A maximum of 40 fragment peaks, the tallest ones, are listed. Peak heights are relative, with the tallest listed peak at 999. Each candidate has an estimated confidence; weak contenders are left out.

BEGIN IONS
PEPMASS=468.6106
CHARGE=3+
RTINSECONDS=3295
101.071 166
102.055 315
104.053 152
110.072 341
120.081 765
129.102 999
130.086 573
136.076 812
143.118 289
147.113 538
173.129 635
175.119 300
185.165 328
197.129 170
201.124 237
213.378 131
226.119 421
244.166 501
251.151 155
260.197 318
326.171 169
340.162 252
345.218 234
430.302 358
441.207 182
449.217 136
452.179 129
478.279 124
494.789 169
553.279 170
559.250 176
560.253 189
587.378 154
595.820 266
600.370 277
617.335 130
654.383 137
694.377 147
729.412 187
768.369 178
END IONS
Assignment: TVKPLDYE[Methyl]AILK - tentative
Assigned peaks:
- y1-H2O, 129.102
- y1-NH3, 130.086
- immonium Y, 136.076
- y1, 147.113
- a2, 173.129
- b2, 201.124
- y2, 260.197
- internal PLD, 326.171
- y5, 587.378
- b6, 654.383

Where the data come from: Organism of origin: Maribacter sp. MAR_2009_72. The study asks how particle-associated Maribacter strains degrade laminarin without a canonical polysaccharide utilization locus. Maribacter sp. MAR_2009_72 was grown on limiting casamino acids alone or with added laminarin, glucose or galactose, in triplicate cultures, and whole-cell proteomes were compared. Sample details: strain: MAR_2009_72 (DSM 29384); material: cells; medium: HaHa_100V with 0.3 g/L casamino acids; treatment: galactose; dose: 2 g/L; time: harvest at OD600 0.25. Protease used: trypsin. Mass spectrometer Q Exactive HF, fragmentation HCD.